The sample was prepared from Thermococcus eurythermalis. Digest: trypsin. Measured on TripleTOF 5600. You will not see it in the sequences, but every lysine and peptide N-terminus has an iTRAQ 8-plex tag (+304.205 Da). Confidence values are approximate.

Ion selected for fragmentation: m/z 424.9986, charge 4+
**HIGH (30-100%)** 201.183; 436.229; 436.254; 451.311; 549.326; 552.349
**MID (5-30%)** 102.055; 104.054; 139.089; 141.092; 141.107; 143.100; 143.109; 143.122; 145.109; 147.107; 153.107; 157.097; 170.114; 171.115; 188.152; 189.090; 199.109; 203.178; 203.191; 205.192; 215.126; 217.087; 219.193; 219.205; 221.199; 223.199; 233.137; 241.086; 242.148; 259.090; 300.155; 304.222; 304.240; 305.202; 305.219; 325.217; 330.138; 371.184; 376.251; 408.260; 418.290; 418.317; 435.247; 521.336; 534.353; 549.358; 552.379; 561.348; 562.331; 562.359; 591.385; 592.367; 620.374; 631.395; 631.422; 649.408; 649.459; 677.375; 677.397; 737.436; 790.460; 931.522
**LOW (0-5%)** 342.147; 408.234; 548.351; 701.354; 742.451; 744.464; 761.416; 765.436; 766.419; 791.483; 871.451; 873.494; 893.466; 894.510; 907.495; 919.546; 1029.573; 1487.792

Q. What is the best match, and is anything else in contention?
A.
* MIAGLEEPTK - 0.99

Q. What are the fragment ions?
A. imm. E 102.055, imm. M 104.054, internal-IAG 242.148, internal-GLE 300.155, y3 2+ 325.217, a1 408.260, b1 436.254, y1 451.311, a2 521.336, y2-H2O 534.353, b2 549.326, y2 552.379, a3 592.367, b3 620.374, y3-H2O 631.395, y3 649.408, b4 677.397, y4-NH3 761.416, b5 790.460, y5 907.495, b6 919.546

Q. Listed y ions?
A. y1, y2, y3 and y5.